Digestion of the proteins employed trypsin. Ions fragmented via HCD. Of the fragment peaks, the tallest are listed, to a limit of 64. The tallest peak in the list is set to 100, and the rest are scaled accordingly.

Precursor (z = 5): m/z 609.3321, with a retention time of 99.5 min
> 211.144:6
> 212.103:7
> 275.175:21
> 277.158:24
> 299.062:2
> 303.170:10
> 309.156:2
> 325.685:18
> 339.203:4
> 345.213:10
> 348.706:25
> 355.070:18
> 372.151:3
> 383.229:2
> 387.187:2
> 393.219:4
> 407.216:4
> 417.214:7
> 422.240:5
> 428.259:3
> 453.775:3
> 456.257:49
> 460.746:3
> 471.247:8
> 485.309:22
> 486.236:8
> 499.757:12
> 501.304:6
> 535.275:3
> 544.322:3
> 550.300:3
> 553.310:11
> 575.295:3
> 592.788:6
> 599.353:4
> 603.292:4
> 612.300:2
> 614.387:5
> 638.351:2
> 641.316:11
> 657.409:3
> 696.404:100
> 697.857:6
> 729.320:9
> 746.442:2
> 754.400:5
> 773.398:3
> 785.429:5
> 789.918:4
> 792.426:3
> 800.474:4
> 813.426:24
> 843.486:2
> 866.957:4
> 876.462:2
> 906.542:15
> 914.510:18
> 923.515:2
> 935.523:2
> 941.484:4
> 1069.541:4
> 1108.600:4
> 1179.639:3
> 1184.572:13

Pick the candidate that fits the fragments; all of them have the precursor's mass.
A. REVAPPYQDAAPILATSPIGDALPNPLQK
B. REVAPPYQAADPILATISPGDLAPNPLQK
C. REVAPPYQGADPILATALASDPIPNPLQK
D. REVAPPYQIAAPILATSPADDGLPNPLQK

REVAPPYQGADPILATALASDPIPNPLQK, candidate C.

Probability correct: 99%
Assigned peaks: int PI at 211.144, int PN at 212.103, y2 at 275.175, b5^2+ at 277.158, int PNP at 309.156, b6^2+ at 325.685, int PLQ at 339.203, y6^2+ at 348.706, int QGAD at 372.151, int LASD at 387.187, b7^2+ at 407.216, int PIPN at 422.240, a4 at 428.259, y8^2+ at 453.775, b4 at 456.257, b8^2+ at 471.247, y4 at 485.309, int PPYQ at 486.236, b9^2+ at 499.757, b10^2+ at 535.275, int PNPLQ at 550.300, b5 at 553.310, b11^2+ at 592.788, y5 at 599.353, y12-NH3^2+ at 638.351, b12^2+ at 641.316, y6 at 696.404, b13^2+ at 697.857, b14^2+ at 754.400, a7 at 785.429, b15^2+ at 789.918, b7 at 813.426, b17-H2O^2+ at 866.957, y8 at 906.542, b8 at 941.484, b10 at 1069.541, y10 at 1108.600, y11 at 1179.639, b11 at 1184.572